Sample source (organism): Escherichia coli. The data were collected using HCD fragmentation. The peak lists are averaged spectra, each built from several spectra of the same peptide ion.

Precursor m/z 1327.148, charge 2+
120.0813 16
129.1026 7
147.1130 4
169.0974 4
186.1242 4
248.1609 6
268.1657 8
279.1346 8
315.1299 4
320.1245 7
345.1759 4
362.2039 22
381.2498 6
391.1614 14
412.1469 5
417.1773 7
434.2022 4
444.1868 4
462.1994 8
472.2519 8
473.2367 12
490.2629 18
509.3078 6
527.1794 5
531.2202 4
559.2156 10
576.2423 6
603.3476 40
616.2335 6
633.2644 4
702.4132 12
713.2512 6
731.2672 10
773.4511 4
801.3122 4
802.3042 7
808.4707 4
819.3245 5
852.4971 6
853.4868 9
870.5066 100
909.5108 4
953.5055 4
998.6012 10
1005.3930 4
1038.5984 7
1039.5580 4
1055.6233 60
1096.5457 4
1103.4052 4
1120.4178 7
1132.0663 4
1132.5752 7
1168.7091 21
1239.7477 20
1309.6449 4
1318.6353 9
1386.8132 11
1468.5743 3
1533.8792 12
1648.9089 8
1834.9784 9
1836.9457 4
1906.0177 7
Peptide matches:
1. AGFDANGDAGEDFFAIGKPAVLQNTK	confident, 99%
Modified residues: none
Formula: C118H177N31O39
Calculated monoisotopic mass: 2652.2820 Da
Order not shown by the fragments: A1-D4, G10-E11
Peaks accounted for: 870.51 -> y8; 1055.62 -> y10; 603.35 -> y5; 362.20 -> y3; 1168.71 -> y11; 1239.75 -> y12; 490.26 -> y4; 120.08 -> F immonium; 391.16 -> b4; 473.24 -> y4-NH3; 1533.88 -> y14; 702.41 -> y6; 1386.81 -> y13; 559.22 -> b6-NH3; 998.60 -> y9; 731.27 -> b8-NH3; 853.49 -> y8-NH3; 1318.64 -> p-NH3²⁺; 1834.98 -> y17; 268.17 -> internal PAV; 1648.91 -> y15; 472.25 -> y4-H2O; 462.20 -> b5; 1906.02 -> y18; 802.30 -> b9-NH3; 1120.42 -> b12; 320.12 -> internal GFD; 1038.60 -> y10-NH3; 1132.58 -> y22²⁺ iso1; 129.10 -> y1-H2O; 248.16 -> y2; 616.23 -> b7-NH3; 576.24 -> b6; 852.50 -> y8-H2O; 381.25 -> internal PAVL; 509.31 -> internal PAVLQ; 819.32 -> b9; 147.11 -> y1; 1132.07 -> y22²⁺; 169.10 -> internal PA; 953.51 -> y18²⁺; 801.31 -> b9-H2O; 444.19 -> b5-H2O; 773.45 -> y7; 1005.39 -> b11; 434.20 -> a5; 186.12 -> internal GK; 1096.55 -> y21²⁺; 345.18 -> y3-NH3; 633.26 -> b7; 1468.57 -> b15-NH3